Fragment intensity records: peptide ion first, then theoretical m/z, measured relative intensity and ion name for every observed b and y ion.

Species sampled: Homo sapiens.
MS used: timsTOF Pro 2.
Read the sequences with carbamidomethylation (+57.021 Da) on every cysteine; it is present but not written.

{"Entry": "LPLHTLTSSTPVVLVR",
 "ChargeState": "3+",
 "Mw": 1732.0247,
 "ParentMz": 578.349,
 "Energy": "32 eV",
 "peak_mz": [338.213, 341.734, 387.271, 486.340, 562.335, 585.408, 586.356, 673.888, 675.419, 682.461, 776.466, 783.509, 810.478, 863.499, 870.541, 950.531, 957.573, 1051.578, 1058.620],
 "abundance": [100, 71, 28, 77, 98, 57, 49, 96, 81, 82, 80, 53, 50, 44, 55, 97, 71, 93, 6],
 "annotation": ["b6(2+)", "y6(2+)", "y3", "y4", "b5", "y5", "y11(2+)", "b13(2+)", "b6", "y6", "b7", "y7", "y15(2+)", "b8", "y8", "b9", "y9", "b10", "y10"]}

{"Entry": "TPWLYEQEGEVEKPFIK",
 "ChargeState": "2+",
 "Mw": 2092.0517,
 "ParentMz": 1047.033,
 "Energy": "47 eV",
 "peak_mz": [385.187, 504.318, 632.413, 661.334, 790.377, 989.567, 1047.478, 1303.689, 1432.732, 1595.795],
 "abundance": [74, 100, 84, 28, 83, 48, 61, 45, 12, 55],
 "annotation": ["b3", "y4", "y5", "b5", "b6", "y8", "b8", "y11", "y12", "y13"]}

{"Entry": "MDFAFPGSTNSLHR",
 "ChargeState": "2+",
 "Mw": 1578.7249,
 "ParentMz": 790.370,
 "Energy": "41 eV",
 "peak_mz": [394.143, 425.262, 465.180, 512.294, 612.249, 626.337, 709.301, 727.385, 766.323, 814.417, 871.438, 954.403, 968.491, 1115.559, 1186.596],
 "abundance": [36, 47, 100, 40, 26, 26, 46, 40, 19, 51, 43, 29, 97, 14, 32],
 "annotation": ["b3", "y3", "b4", "y4", "b5", "y5", "b6", "y6", "b7", "y7", "y8", "b9", "y9", "y10", "y11"]}

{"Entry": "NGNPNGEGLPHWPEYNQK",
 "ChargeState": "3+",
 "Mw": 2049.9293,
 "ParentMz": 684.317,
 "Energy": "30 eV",
 "peak_mz": [286.115, 482.730, 551.259, 552.278, 599.786, 637.289, 656.328, 684.838, 749.360, 750.337, 777.870, 778.373, 831.868, 834.892, 853.380, 883.418, 940.440, 964.452, 1101.511, 1198.564],
 "abundance": [46, 100, 51, 23, 61, 79, 38, 51, 48, 37, 53, 33, 45, 57, 21, 72, 61, 36, 22, 30],
 "annotation": ["b3", "y7(2+)", "y8(2+)", "y4", "y9(2+)", "b12(2+)", "y10(2+)", "y11(2+)", "y12(2+)", "b14(2+)", "y13(2+)", "y6", "b15(2+)", "y14(2+)", "b9", "y15(2+)", "y16(2+)", "y7", "y8", "y9"]}

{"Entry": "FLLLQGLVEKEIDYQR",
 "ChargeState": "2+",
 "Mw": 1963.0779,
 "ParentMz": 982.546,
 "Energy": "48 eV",
 "peak_mz": [261.160, 374.244, 466.241, 581.268, 615.386, 672.408, 785.492, 823.394, 884.560, 951.489, 1080.532, 1179.600, 1292.684, 1349.706],
 "abundance": [86, 29, 56, 49, 59, 40, 25, 100, 15, 49, 26, 53, 26, 32],
 "annotation": ["b2", "b3", "y3", "y4", "b5", "b6", "b7", "y6", "b8", "y7", "y8", "y9", "y10", "y11"]}

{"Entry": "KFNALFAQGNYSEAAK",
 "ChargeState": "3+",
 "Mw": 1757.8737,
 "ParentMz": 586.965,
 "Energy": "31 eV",
 "peak_mz": [276.171, 390.214, 418.230, 461.251, 484.228, 505.262, 574.335, 668.325, 721.403, 782.368, 792.440, 839.389, 920.499, 967.448, 977.520, 1038.485, 1091.563, 1185.553],
 "abundance": [31, 37, 32, 63, 21, 22, 51, 27, 60, 29, 30, 100, 34, 33, 17, 29, 26, 27],
 "annotation": ["b2", "b3", "y4", "b4", "y9(2+)", "y5", "b5", "y6", "b6", "y7", "b7", "y8", "b8", "y9", "b9", "y10", "b10", "y11"]}

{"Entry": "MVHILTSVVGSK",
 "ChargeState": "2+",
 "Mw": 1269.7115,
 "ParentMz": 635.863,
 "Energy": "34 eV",
 "peak_mz": [291.166, 368.175, 576.335, 594.343, 677.383, 790.467, 903.551, 1040.610, 1124.613, 1139.678],
 "abundance": [100, 68, 61, 78, 77, 42, 96, 83, 40, 82],
 "annotation": ["y3", "b3", "y6", "b5", "y7", "y8", "y9", "y10", "b11", "y11"]}

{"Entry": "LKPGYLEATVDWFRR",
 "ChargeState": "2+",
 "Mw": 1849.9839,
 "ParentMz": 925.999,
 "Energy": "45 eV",
 "peak_mz": [664.368, 672.408, 801.451, 1050.548, 1072.604, 1187.631],
 "abundance": [45, 77, 100, 76, 32, 43],
 "annotation": ["y4", "b6", "b7", "y8", "b10", "b11"]}